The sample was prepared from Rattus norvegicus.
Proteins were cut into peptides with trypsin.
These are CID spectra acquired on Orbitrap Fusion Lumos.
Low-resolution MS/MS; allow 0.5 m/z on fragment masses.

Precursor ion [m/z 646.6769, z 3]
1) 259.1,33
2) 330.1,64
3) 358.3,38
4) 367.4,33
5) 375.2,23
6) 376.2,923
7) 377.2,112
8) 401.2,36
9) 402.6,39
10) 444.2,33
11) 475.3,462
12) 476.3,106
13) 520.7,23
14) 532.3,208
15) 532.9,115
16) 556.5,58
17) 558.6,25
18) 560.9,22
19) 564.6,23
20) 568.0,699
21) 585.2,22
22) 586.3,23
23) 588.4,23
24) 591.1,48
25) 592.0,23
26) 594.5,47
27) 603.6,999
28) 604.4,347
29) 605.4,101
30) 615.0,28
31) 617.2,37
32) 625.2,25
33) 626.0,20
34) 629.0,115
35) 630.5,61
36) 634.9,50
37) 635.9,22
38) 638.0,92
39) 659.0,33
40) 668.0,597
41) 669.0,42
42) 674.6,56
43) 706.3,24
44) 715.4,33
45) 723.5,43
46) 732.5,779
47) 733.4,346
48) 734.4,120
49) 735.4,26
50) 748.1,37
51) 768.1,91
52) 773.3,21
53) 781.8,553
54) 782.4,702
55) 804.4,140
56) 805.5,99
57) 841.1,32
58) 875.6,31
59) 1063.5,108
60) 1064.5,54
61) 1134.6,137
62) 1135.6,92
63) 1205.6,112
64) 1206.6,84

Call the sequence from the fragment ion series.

Precursor at m/z 646.6769 and 3+, hence neutral mass 1937.009 Da.

From a start of water plus a proton (19.018), the y ions read from the C-terminal end:
y1 376.2: +357.2 = K(+229.16)
y2 475.3: +99.1 = V
y4 733.4: +258.1 = a gap consistent with E + E
y5 804.4: +71.0 = A
MH+ exceeds the last y ion by 1133.6, corresponding to a gap (residues unknown)

b fragments, read from the N-terminus, starting with one proton (1.007):
b ion 444.2: +443.2 = a gap (residues unknown)
b ion 591.1: +146.9 = F
b ion 706.3: +115.2 = D
b ion 1063.5: +357.2 = K(+229.16)
b ion 1134.6: +71.1 = A
b ion 1205.6: +71.0 = A

So far the sequence reads [443.2 Da]FDK(+229.16)AA[258.1 Da]VK(+229.16), with masses in place of the unread parts.

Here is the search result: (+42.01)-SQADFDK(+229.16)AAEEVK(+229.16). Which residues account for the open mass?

(+42.01)-SQAD weighs 443.165, for the gap of 443.2.
EE weighs 258.085, for the gap of 258.1.
Whole peptide: calculated 1937.015 Da, measured 1937.009.

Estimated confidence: 0.99
Explained peaks:
y1: 376.2
y2: 475.3
y4: 733.4
y4(2+): 367.4
y5: 804.4
y8(2+): 674.6
y9(2+): 748.1
y11(2+): 841.1
b4: 444.2
b5: 591.1
b6: 706.3
b7: 1063.5
b7(2+): 532.3
b8: 1134.6
b8(2+): 568.0
b9: 1205.6
b9(2+): 603.6
b10(2+): 668.0
b11(2+): 732.5
b12(2+): 781.8
y1-18: 358.3
y3-18: 586.3
y4-18: 715.4
y1 iso1: 377.2
y2 iso1: 476.3
b5 iso1: 592.0
y4 iso1: 734.4
b7 iso1: 1064.5
b8 iso1: 1135.6
b9 iso1: 1206.6